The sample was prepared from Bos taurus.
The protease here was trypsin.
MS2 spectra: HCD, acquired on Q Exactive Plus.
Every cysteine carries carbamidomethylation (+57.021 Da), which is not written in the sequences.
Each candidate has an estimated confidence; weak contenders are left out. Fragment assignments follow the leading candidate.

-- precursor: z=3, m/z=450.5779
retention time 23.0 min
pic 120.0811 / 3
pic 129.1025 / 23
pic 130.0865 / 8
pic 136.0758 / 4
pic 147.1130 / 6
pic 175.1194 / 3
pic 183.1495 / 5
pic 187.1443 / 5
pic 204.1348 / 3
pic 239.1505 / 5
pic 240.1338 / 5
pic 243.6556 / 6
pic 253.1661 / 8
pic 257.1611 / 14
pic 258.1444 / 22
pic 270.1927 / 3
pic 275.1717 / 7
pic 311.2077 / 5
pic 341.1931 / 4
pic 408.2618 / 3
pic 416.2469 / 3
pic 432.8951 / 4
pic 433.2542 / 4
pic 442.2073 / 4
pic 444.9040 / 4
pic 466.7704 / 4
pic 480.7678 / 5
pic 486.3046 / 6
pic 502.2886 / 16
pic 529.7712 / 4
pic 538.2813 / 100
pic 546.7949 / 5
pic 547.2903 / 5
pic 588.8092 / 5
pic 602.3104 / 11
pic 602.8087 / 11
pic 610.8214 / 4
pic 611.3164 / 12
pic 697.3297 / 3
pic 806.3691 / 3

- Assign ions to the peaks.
  y1+ at 147.1130, y2+ at 275.1717, b2+ at 270.1927, b6++ at 416.2469, b7++ at 480.7678, b8++ at 538.2813, b9++ at 602.3104, y1-H2O+ at 129.1025, y1-NH3+ at 130.0865, y2-H2O+ at 257.1611, y2-NH3+ at 258.1444, b2-NH3+ at 253.1661, b8-NH3++ at 529.7712, precursor-NH3+++ at 444.9040, int RLY at 433.2542, Y immonium at 136.0758, b9++ M+1 at 602.8087

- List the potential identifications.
  LRLYEREDQK
How sure: 99%

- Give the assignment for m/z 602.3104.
  m/z 602.3104 is b9++: the first 9 residues (LRLYEREDQ), charge 2+.

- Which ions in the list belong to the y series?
  y1 and y2.

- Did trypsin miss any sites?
  2 altogether: after R2 and R6.

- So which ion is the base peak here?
  The identity of the m/z 538.2813 peak is b8++: the first 8 residues (LRLYERED), charge 2+.